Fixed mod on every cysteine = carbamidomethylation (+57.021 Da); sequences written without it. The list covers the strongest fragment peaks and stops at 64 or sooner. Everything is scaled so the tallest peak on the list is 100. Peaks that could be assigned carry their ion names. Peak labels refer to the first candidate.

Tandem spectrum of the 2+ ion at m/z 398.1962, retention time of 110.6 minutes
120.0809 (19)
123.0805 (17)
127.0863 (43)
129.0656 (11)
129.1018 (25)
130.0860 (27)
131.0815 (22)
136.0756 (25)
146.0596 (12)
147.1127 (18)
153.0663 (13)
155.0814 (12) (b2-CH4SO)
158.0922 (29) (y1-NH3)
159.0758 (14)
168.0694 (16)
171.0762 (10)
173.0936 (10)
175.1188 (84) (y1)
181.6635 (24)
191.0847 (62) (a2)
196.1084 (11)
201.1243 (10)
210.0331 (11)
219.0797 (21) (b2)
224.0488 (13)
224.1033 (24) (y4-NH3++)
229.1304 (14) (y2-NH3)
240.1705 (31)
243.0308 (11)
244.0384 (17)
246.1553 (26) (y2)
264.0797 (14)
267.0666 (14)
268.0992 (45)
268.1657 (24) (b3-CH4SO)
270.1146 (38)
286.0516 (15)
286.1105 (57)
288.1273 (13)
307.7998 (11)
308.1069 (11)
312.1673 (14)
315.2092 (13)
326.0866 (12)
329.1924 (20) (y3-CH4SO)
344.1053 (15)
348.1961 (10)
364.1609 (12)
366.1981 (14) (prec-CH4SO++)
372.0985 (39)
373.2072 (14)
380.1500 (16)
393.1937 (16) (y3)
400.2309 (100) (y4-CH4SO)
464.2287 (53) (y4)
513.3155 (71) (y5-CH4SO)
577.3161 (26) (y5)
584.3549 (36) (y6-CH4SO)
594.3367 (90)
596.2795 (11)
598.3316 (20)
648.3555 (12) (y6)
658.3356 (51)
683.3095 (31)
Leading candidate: M[Oxidation]AIAM[Oxidation]AR
Estimated probability: 0.99
Chemical formula: C31H58N10O10S2 | Monoisotopic mass: 794.3779 Da | Precursor mass error: -0.0 ppm | Explained intensity: 40% | Backbone bonds with an ion: 6 of 6 | Taxon: Mycobacterium tuberculosis | Neutral mass: 794.378 Da | Residues whose order the peaks leave open: none

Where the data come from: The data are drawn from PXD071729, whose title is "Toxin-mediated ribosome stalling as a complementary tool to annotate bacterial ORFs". The sample analysed here came from Mycobacterium tuberculosis H37Rv. Enzyme used for proteolysis: trypsin. The measurements were made on Orbitrap Eclipse.